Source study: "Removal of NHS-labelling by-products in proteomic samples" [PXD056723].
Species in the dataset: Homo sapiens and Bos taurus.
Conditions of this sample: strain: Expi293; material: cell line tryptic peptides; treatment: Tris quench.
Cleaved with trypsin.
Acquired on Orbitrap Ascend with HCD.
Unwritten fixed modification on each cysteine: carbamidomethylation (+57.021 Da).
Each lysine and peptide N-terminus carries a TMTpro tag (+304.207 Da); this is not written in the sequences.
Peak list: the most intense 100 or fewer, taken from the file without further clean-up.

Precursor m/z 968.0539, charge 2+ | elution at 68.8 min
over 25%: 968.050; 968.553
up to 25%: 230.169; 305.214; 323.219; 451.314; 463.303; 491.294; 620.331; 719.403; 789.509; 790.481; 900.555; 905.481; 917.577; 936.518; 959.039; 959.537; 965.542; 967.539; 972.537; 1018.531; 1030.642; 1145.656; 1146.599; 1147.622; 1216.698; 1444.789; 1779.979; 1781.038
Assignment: WEVADLQPQLK
Confidence: confident, 99%
Molecular formula: C77[13C]14H145N17[15N]4O24
Intensity explained: 82%
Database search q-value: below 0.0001
From protein: Cytochrome b-c1 complex subunit 2, mitochondrial (UQCRC2, P22695)
Protein positions: 149-159
Species: Homo sapiens
Observed mass: 1934.093 Da
Order taken from the database: P8-L10
Matched peaks:
  305.214 tag ion
  451.314 y1
  463.303 a1
  491.294 b1
  620.331 b2
  719.403 b3
  789.509 y4
  900.555 y5-NH3
  905.481 b5
  917.577 y5
  959.039 p-H2O^2+
  959.537 p-H2O^2+ isotope
  968.050 p^2+
  968.553 p^2+ isotope
  1018.531 b6
  1030.642 y6
  1145.656 y7
  1146.599 b7
  1216.698 y8